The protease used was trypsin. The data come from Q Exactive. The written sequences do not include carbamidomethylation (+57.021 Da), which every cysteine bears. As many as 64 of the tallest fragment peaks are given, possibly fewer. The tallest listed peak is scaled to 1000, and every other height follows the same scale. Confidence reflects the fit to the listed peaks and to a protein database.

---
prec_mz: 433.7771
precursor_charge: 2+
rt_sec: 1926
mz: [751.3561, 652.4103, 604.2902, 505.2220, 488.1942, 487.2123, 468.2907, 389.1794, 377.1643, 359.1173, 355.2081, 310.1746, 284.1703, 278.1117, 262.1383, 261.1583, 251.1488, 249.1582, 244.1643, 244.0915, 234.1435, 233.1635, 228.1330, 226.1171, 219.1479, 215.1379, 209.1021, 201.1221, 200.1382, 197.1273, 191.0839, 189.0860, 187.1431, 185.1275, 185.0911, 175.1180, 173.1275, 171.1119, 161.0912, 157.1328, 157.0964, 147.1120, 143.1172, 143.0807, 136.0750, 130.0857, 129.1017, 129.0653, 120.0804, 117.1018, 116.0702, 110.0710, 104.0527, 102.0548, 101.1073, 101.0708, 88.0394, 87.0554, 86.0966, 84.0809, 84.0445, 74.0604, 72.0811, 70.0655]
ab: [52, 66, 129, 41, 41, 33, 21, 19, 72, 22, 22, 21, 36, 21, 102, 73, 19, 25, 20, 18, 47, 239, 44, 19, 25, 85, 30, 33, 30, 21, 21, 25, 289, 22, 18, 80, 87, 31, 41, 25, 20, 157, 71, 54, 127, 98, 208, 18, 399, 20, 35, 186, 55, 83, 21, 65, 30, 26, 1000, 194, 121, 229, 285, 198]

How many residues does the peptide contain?
8 residues in total.

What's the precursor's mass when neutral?
Take the m/z, subtract 1.00728, multiply what remains by 2, and you get 865.540 Da.

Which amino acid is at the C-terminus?
Lysine (K)

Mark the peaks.
86.0966 -> immonium L/I; 187.1431 -> a2; 74.0604 -> a1; 129.1017 -> y1-H2O; 84.0809 -> immonium K-NH3; 110.0710 -> immonium H; 147.1120 -> y1; 130.0857 -> y1-NH3; 215.1379 -> b2; 652.4103 -> y6; 284.1703 -> y2; 355.2081 -> y3; 468.2907 -> y4; 197.1273 -> b2-H2O; 101.1073 -> immonium K

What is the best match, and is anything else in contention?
{"TLALIAHK": 0.99}

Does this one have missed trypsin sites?
No missed sites.